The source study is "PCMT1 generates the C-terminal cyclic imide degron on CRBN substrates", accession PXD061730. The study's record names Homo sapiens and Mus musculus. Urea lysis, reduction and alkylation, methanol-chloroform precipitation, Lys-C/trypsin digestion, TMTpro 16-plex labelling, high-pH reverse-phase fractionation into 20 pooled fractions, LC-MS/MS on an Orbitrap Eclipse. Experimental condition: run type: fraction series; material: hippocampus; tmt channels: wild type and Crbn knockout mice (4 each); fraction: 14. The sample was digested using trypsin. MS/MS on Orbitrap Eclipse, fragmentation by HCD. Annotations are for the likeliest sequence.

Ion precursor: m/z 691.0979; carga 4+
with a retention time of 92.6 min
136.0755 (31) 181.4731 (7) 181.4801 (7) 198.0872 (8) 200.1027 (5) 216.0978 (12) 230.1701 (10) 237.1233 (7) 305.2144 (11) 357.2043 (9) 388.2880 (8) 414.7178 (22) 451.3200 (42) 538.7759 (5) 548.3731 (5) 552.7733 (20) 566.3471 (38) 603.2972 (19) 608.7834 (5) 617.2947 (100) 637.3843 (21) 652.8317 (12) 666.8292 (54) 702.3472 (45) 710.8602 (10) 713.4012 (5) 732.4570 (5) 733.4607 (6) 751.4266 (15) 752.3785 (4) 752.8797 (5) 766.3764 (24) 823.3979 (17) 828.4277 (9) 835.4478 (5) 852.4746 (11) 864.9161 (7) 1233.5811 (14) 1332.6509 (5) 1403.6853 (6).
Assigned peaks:
| m/z | ion |
|---|---|
| 136.0755 | imm Y |
| 198.0872 | NT-18 internal |
| 200.1027 | AQ internal |
| 216.0978 | NT internal |
| 305.2144 | whole tag |
| 357.2043 | b3^2 |
| 414.7178 | b4^2 |
| 451.3200 | y1 |
| 552.7733 | b6^2 |
| 566.3471 | y2 |
| 608.7834 | b7-17^2 |
| 617.2947 | b7^2 |
| 637.3843 | y3 |
| 666.8292 | b8^2 |
| 702.3472 | b9^2 |
| 713.4012 | b3 |
| 751.4266 | y4 |
| 766.3764 | b10^2 |
| 823.3979 | b11^2 |
| 828.4277 | b4 |
| 835.4478 | y5-17 |
| 852.4746 | y5 |
| 864.9161 | b12-18^2 |
| 1233.5811 | b7 |
| 1332.6509 | b8 |
| 1403.6853 | b9 |
Suggested sequence: (tmtpro)-RHDDFEEVAQNTYTNADK(tmtpro) [0.99]
Theoretical neutral mass: 2760.3600 Da
Matched intensity: 83%
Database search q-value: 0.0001
Precursor neutral mass: 2760.362 Da
Order not shown by the fragments: R1-D3, F5-E6, T12-Y13